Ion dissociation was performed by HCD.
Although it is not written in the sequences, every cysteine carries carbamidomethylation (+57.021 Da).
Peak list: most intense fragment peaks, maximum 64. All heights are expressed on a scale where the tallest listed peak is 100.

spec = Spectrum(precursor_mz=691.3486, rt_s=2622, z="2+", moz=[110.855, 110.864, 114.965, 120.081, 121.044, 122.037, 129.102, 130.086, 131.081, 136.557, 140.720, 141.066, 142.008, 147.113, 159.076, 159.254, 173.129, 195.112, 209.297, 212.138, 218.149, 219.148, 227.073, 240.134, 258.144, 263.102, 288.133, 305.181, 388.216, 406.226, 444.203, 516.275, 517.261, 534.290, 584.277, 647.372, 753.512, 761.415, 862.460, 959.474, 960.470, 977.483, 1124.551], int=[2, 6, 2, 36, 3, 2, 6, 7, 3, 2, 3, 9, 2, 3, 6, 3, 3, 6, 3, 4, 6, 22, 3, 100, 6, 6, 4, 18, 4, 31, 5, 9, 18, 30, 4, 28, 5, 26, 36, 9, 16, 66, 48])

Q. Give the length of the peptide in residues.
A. Residue count: 13.

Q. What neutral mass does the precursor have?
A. Computed: 1380.683 Da. Method: (m/z − 1.00728) × 2.

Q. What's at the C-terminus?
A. Lysine, i.e. K.

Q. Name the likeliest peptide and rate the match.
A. GTVFDTNIQTSAK (confidence 0.99)

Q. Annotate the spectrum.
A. {"immonium F": 120.081, "y1-H2O": 129.102, "y1-NH3": 130.086, "a2": 131.081, "b2-H2O": 141.066, "y1": 147.113, "b2": 159.076, "y2": 218.149, "b3-H2O": 240.134, "b3": 258.144, "FD internal": 263.102, "y3": 305.181, "y4-H2O": 388.216, "y4": 406.226, "y5-H2O": 516.275, "y5-NH3": 517.261, "y5": 534.290, "y6": 647.372, "y7": 761.415, "y8": 862.460, "y9-H2O": 959.474, "y9-NH3": 960.470, "y9": 977.483, "y10": 1124.551}

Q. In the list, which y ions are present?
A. y1, y2, y3, y4, y5, y6, y7, y8, y9 and y10.

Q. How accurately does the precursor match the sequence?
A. Taking 691.3515 as the calculated m/z, the error equals -4.2 ppm.

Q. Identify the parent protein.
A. Peptidyl-prolyl cis-trans isomerase FKBP3 (FKBP3, Q00688), residues 142 to 154.

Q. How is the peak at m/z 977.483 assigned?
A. The peak at m/z 977.483 is y9: the last 9 residues (DTNIQTSAK), charge 1+.